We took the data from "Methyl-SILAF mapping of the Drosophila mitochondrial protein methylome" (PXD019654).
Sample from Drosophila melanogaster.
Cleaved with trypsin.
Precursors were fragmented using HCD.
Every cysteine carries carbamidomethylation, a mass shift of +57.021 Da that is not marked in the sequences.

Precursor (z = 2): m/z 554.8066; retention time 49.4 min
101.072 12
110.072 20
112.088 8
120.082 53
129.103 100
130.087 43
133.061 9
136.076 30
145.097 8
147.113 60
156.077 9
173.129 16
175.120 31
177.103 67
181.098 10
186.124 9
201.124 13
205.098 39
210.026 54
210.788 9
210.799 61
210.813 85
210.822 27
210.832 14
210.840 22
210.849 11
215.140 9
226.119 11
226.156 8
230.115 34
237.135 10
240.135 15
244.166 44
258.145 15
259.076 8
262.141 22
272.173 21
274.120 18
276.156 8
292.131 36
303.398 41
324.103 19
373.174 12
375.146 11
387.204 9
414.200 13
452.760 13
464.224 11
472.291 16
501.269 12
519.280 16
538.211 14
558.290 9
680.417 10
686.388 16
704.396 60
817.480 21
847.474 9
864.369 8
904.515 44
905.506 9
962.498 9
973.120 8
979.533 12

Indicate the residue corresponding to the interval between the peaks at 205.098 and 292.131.
The two peaks differ by 87.033; this matches serine (S), residue mass 87.032.

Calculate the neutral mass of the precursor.
By the relation M = (m/z − 1.00728) × 2, M is 1107.599 Da.

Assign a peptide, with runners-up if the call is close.
#1 GFSLGKKEDK [99%]

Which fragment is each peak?
147.113 is y1, 262.141 is y2, 519.280 is y4, 704.396 is y6, 817.480 is y7, 904.515 is y8, 452.760 is y8²⁺, 205.098 is b2, 292.131 is b3, 847.474 is b8, 962.498 is b9, 129.103 is y1-H2O, 130.087 is y1-NH3, 373.174 is y3-H2O, 501.269 is y4-H2O, 686.388 is y6-H2O, 274.120 is b3-H2O, 387.204 is b4-H2O, 177.103 is a2, 240.135 is internal-SLG-H2O, 258.145 is internal-SLG, 120.082 is imm(F)

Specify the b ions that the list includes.
b2, b3, b8 and b9.

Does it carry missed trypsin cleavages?
2 left uncut: after K6 and K7.